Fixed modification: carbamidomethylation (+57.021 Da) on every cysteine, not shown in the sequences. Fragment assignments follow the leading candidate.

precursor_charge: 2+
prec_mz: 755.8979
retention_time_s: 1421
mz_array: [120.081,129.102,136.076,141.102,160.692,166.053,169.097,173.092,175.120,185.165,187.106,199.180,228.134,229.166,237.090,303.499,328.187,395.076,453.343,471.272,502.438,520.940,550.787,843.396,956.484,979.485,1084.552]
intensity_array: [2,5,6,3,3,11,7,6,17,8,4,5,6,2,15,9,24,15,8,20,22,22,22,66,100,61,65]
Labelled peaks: 175.12 = y1, 185.17 = a2, 228.13 = internal-VQ, 328.19 = b3, 471.27 = y4, 843.40 = y7, 956.48 = y8, 1084.55 = y9
Ranked matches:
1. LVDVQLDEQPQAR, firm, 99%
Mods: none | Chemical formula: C64H107N19O23 | Precursor error: +1.7 ppm | Bonds covered: 6 of 12 | Precursor neutral mass: 1509.781 Da

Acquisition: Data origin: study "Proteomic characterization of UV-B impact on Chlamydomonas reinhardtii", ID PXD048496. Organism(s): Chlamydomonas reinhardtii. Experimental condition: material: cells, membrane-enriched pellet; treatment: control (UV-B blocked); time: 16 h; medium: High Salt Medium. Protease for the digest: trypsin. Instrument | Q Exactive HF.